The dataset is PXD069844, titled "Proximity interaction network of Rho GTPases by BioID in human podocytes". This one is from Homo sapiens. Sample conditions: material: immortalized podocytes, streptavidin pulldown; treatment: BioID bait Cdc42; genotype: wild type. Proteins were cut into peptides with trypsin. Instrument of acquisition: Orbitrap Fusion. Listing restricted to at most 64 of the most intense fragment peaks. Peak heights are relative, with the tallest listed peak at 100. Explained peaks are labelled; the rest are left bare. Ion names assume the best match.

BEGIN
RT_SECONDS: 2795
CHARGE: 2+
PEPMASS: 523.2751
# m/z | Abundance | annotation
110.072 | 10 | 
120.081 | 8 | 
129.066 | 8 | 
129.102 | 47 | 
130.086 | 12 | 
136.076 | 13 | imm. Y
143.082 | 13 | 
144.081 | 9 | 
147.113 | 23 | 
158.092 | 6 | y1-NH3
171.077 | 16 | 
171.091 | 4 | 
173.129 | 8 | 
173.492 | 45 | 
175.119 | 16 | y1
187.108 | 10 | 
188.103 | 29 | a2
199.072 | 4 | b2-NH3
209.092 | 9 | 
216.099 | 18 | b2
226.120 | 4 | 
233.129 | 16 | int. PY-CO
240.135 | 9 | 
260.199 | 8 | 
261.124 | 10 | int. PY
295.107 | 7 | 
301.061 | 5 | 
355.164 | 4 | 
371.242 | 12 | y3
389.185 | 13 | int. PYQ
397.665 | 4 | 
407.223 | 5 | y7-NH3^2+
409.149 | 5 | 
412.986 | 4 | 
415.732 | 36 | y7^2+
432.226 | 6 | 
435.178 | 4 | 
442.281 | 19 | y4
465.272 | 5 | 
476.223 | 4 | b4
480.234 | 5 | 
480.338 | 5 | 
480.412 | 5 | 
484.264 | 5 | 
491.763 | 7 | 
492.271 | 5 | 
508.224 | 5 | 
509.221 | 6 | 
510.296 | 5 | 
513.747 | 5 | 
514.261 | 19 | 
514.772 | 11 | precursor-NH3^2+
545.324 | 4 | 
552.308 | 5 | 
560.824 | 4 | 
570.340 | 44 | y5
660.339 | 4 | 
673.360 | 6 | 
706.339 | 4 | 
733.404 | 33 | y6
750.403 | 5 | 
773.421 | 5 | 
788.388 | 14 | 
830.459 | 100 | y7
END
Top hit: NTPYQAPVR (confident, 99%)
Modifications: none | Formula: C46H72N14O14 | Monoisotopic mass: 1044.5352 Da | Precursor mass error: +0.4 ppm | Intensity explained: 49% | Protein match: Nuclear pore complex protein Nup153 (NUP153, P49790) | Protein positions: 280-288 | Residues the ladder does not order: N1-T2, P7-V8